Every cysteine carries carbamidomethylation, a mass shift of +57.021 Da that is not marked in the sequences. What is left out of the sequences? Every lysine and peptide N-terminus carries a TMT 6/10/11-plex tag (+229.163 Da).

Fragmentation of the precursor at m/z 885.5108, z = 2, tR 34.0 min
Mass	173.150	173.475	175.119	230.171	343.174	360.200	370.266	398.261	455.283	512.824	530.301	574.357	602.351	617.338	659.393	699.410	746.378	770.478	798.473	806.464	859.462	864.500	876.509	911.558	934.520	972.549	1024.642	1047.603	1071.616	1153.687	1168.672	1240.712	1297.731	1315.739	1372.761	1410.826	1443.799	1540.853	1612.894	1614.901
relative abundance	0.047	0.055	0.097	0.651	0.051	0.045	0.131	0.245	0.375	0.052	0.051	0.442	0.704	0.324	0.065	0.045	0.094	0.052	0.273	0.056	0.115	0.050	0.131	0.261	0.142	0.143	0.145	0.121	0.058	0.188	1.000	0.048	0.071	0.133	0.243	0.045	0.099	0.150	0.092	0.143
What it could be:
1. PAGFPVLLESGLGAGR 99%
Mods: only the fixed ones
Molecular formula: C78[13C]4H133N20[15N]O22
Explained intensity: 87%
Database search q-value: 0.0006
Measured neutral mass: 1769.007 Da
Residues whose order the peaks leave open: G13-G15
Peak identities:
175.119: y1
230.171: intact tag
343.174: y4-NH3
360.200: y4
370.266: a2
398.261: b2
455.283: b3
530.301: y6
574.357: a4
602.351: b4
617.338: y7
699.410: b5
746.378: y8
770.478: a6
798.473: b6
859.462: y9
876.509: parent-H2O++
911.558: b7
972.549: y10
1024.642: b8
1071.616: y11
1153.687: b9
1168.672: y12
1240.712: b10
1297.731: b11
1315.739: y13
1372.761: y14
1410.826: b12
1443.799: y15

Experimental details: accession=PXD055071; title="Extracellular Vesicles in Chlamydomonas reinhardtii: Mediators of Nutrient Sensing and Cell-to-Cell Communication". The sample analysed here came from Chlamydomonas reinhardtii. Peptides were produced with trypsin as the protease. Fragmentation: HCD; instrument: Orbitrap Fusion.